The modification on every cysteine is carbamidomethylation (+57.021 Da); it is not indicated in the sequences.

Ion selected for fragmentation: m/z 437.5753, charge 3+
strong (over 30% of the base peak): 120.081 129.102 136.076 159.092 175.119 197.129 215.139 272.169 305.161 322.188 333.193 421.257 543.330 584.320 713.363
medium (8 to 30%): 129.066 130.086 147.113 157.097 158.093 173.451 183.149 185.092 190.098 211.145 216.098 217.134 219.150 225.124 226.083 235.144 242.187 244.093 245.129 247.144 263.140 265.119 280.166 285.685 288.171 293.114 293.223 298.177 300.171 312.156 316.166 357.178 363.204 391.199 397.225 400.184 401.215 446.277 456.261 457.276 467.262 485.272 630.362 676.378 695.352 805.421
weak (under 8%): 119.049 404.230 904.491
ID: LKNEIEYVFR (prob. 99%)
Chemical formula: C61H95N15O17 | Mass error: +0.8 ppm | Share of listed intensity explained: 38% | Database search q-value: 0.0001 | From protein: Transcriptional regulator, Rrf2 family (HMPREF0397_0942, D5RCK7) | Species: Fusobacterium nucleatum | Residues whose order the peaks leave open: L1-K2, N3-E4
Annotated peaks: y1 = 175.119, y2 = 322.188, y3 = 421.257, y4 = 584.320, y5 = 713.363, b2 = 242.187, b4 = 485.272, y1-NH3 = 158.093, y2-NH3 = 305.161, y3-NH3 = 404.230, y5-H2O = 695.352, b4-H2O = 467.262, a4 = 457.276, int. NEI = 357.178, imm. F = 120.081, imm. Y = 136.076

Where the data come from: The material is from Fusobacterium nucleatum subsp. nucleatum ATCC 23726. Experimental condition: strain: ATCC 23726; material: cells; genome: NZ_CP028109.1. Peptides were generated by digestion with trypsin. Run on Orbitrap Fusion, fragmented with HCD.